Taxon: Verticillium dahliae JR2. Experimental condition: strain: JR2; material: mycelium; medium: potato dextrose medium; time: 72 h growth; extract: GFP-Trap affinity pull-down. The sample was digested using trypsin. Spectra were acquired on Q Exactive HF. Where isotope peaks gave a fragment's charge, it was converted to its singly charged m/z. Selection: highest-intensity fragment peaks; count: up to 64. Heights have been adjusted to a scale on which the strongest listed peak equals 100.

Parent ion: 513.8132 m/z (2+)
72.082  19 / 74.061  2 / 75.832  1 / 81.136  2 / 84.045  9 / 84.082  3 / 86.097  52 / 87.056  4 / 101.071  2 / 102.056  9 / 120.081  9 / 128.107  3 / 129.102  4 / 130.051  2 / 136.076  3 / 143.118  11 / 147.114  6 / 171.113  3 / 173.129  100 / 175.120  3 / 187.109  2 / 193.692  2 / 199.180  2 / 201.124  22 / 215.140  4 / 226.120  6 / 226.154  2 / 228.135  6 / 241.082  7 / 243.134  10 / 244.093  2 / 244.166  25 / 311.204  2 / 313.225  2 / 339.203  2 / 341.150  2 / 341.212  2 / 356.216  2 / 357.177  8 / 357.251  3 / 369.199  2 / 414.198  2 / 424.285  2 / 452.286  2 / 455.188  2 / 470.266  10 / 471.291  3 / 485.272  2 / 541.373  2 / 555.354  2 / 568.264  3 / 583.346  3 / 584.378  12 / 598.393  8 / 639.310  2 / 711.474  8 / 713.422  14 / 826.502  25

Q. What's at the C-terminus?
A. Lysine (K)

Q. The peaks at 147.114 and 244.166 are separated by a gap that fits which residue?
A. gap=97.052; residue=proline (P); residue mass=97.053

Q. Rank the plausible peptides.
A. SILELNLPK (very strong)

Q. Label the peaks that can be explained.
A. {"y1 +K": 147.114, "y2 +P": 244.166, "y3 +L": 357.251, "y4 +N": 471.291, "y5 +L": 584.378, "y6 +E": 713.422, "y7 +L": 826.502, "b2 +SI": 201.124, "y1-H2O": 129.102, "y2-H2O": 226.154, "a2": 173.129, "internal-LE-CO": 215.140, "internal-LN": 228.135, "internal-LE": 243.134, "internal-ILE": 356.216, "internal-ELN": 357.177, "imm(E-H2O)": 84.045, "imm(K-NH3)": 84.082, "imm(L/I)": 86.097, "imm(N)": 87.056, "imm(E)": 102.056}

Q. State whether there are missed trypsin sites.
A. It has none.

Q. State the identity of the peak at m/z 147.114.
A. m/z 147.114 is due to y1, that is, the last residue (K), charge 1+.

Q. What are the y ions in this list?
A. y1, y2, y3, y4, y5, y6 and y7.